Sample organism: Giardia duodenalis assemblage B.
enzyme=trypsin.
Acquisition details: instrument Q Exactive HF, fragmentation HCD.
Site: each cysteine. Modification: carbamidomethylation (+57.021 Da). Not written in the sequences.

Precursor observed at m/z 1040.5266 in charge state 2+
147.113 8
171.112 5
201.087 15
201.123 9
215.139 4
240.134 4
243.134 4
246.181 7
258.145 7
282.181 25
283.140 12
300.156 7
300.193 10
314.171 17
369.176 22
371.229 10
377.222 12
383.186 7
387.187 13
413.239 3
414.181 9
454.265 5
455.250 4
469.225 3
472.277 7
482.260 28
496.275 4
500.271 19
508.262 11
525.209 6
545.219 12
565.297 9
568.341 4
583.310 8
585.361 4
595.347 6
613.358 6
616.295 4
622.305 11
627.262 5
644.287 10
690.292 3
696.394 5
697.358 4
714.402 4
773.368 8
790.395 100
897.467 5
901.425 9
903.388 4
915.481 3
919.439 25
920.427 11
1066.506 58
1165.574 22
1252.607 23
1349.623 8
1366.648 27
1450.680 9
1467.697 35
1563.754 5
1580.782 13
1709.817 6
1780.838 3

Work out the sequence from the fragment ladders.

The precursor, m/z 1040.5266 with charge state 2+, has neutral mass 2079.039 Da.

y series | from C-terminus | start H2O + H+ (19.018):
y1 147.113: +128.095 = K
y2 246.181: +99.068 = V
y3 377.222: +131.041 = M
y4 508.262: +131.040 = M
y5 622.305: +114.043 = N
y7 790.395: +168.090 = a gap that could be A + P
y8 919.439: +129.044 = E
y9 1066.506: +147.067 = F
y10 1165.574: +99.068 = V
y11 1252.607: +87.033 = S
y12 1366.648: +114.041 = N
y13 1467.697: +101.049 = T
y14 1580.782: +113.085 = L/I
y15 1709.817: +129.035 = E
Beyond the last y ion, up to the whole peptide (MH+): 370.23 = a stretch that the mass alone does not identify

b series | from N-terminus | start H+ (1.007):
b2 201.123: +200.116 = a gap that could be L/I + S, or T + V
b3 300.193: +99.070 = V
b4 371.229: +71.036 = A
b5 500.271: +129.042 = E
b6 613.358: +113.087 = L/I
b7 714.402: +101.044 = T
b9 915.481: +201.079 = a gap that could be N + S

Partial sequence: [200.116 Da]VAELTNSVFE[168.090 Da]NMMVK. L stands for leucine or isoleucine, which have the same mass.

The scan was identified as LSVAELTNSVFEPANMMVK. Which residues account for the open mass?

LS weighs 200.116, for the gap of 200.116.
PA weighs 168.090, for the gap of 168.090.
Peptide mass: 2079.038 Da (calculated).

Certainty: almost certain
Marked peaks:
147.113 y1
171.112 internal-VA
201.087 internal-AE
201.123 b2
215.139 internal-LT
240.134 internal-SVA-H2O
243.134 internal-EL
246.181 y2
258.145 internal-SVA
282.181 b3-H2O
283.140 internal-PAN
300.156 internal-VAE
300.193 b3
314.171 internal-AEL
371.229 b4
377.222 y3
387.187 internal-SVAE
413.239 internal-VAEL
414.181 internal-PANM
472.277 a5
482.260 b5-H2O
500.271 b5
508.262 y4
545.219 internal-PANMM
585.361 a6
595.347 b6-H2O
613.358 b6
622.305 y5
644.287 internal-PANMMV
696.394 b7-H2O
714.402 b7
773.368 y7-NH3
790.395 y7
897.467 b9-H2O
901.425 y8-H2O
915.481 b9
919.439 y8
1066.506 y9
1165.574 y10
1252.607 y11
1349.623 y12-NH3
1366.648 y12
1450.680 y13-NH3
1467.697 y13
1563.754 y14-NH3
1580.782 y14
1709.817 y15